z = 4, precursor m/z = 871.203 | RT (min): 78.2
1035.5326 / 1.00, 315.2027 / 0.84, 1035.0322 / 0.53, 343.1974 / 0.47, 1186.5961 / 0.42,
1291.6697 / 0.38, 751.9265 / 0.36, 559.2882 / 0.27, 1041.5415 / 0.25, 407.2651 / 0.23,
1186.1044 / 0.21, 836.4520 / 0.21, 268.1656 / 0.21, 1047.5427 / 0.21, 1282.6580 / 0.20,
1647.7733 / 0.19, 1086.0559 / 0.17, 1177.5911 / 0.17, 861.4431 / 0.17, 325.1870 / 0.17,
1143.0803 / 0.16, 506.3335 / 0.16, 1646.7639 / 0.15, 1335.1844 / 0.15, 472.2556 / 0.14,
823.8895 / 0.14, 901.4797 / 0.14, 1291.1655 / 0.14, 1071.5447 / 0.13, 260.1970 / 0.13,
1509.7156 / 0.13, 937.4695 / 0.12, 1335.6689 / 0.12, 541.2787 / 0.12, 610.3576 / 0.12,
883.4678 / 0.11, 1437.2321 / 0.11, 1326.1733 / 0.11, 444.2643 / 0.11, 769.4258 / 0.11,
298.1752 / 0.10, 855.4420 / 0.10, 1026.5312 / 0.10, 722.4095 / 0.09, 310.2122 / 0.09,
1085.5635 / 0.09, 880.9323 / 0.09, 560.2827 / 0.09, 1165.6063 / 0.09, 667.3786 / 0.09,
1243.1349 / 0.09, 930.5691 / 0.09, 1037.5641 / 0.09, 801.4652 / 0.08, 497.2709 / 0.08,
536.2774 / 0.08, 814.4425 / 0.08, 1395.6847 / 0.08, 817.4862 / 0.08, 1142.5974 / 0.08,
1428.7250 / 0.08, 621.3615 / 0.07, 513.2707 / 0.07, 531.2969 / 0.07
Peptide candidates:
* TAGIPAVGFSPISNTPVLLHDNDESLNTDVFLK [99%]
Modifications: none | Chemical formula: C156H245N39O51 | Intensity explained: 71% | Bond coverage: 17 of 32 | Source protein: N-acyl-aliphatic-L-amino acid amidohydrolase (PSYICH_LOCUS15695, A0A9P0DDZ4) | Order taken from the database: T1-I4, P5-V7, P11-I12, S13-N14, P16-L19, D21-D23, E24-L26, L32-K33
Fragment annotation: y(2) (260.1970), int. GIP (268.1656), int. SPI (298.1752), int. PVL (310.2122), a(4) (315.2027), b(4)-H2O (325.1870), b(4) (343.1974), y(3) (407.2651), int. PAVGF (472.2556), y(4) (506.3335), int. PISNT (513.2707), int. PAVGFS (559.2882), b(7) (610.3576), y(5) (621.3615), b(8) (667.3786), y(6) (722.4095), b(9) (814.4425), y(14)^2 (823.8895), y(7) (836.4520), b(10)-H2O (883.4678), b(10) (901.4797), y(18)-NH3^2 (1026.5312), y(18)^2 (1035.0322), y(18)^2 13C (1035.5326), y(19)^2 (1085.5635), y(19)^2 13C (1086.0559), y(10) (1165.6063), y(21)-NH3^2 (1177.5911), y(21)^2 (1186.1044), y(21)^2 13C (1186.5961), y(23)-NH3^2 (1282.6580), y(23)^2 (1291.1655), y(23)^2 13C (1291.6697), y(24)-NH3^2 (1326.1733), y(13) (1509.7156), y(14) (1646.7639), y(14) 13C (1647.7733)

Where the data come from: Sample organism: Psylliodes chrysocephalus. Conditions of this sample: material: whole body, adult females (pool of 4). enzyme=trypsin. Fragment spectra were generated by HCD and measured on Q Exactive.